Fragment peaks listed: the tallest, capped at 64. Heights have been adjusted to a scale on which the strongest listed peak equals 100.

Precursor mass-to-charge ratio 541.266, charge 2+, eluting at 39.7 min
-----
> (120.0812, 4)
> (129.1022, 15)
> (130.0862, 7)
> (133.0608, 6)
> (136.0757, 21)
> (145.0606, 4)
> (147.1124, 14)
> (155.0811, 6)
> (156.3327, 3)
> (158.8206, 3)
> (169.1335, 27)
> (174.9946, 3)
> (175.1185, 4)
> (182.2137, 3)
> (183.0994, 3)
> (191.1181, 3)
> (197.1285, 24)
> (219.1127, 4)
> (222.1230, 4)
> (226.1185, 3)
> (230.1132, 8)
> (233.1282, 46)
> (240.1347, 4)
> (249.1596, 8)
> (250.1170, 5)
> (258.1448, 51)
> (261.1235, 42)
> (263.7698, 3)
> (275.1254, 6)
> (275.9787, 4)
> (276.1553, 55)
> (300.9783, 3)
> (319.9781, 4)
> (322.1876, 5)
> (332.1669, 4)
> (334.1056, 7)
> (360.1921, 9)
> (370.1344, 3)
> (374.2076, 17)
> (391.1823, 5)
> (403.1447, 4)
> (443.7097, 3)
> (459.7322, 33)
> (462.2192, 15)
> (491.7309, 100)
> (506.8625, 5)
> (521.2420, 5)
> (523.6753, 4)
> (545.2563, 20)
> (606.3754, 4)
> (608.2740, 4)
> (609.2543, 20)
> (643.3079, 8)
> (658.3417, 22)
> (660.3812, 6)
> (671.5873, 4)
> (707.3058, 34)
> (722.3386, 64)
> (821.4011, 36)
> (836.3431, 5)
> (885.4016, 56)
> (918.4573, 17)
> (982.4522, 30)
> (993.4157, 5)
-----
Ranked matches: {"VPYLM[Oxidation]ADEK": "firm"}
Share of listed intensity explained: 83%
Backbone bonds with an ion: 8 of 8
From protein: Light-harvesting protein (THSYN_31040, A0A2K8UIF9)
Residues: 3-11
Protein's organism: Candidatus Thiodictyon
Neutral mass: 1080.517 Da
What each peak is: 147.1124 [y1]; 276.1553 [y2]; 391.1823 [y3]; 462.2192 [y4]; 609.2543 [y5]; 722.3386 [y6]; 885.4016 [y7]; 982.4522 [y8]; 491.7309 [y8^2]; 197.1285 [b2]; 360.1921 [b3]; 129.1022 [y1-H2O]; 130.0862 [y1-NH3]; 258.1448 [y2-H2O]; 545.2563 [y5-CH4SO]; 658.3417 [y6-CH4SO]; 821.4011 [y7-CH4SO]; 918.4573 [y8-CH4SO]; 459.7322 [y8-CH4SO^2]; 169.1335 [a2]; 233.1282 [int. PY-CO]; 261.1235 [int. PY]; 334.1056 [int. M[Oxidation]AD]; 374.2076 [int. PYL]; 521.2420 [int. PYLM[Oxidation]]; 707.3058 [int. PYLM[Oxidation]AD]; 136.0757 [Y immonium]

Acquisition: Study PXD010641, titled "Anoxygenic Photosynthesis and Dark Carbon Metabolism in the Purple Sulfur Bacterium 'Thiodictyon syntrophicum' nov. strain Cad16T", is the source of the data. Species of origin: Candidatus Thiodictyon syntrophicum str. Cad16. Purple sulfur bacterium str. Cad16T cultures were incubated in dialysis bags in the Lake Cadagno chemocline for three months. Samples were taken during day (light) and night (dark) to compare the proteome by label-free quantitative proteomics. Proteins were subjected to digestion with trypsin. Instrument used: Q Exactive. Fragmentation used: HCD.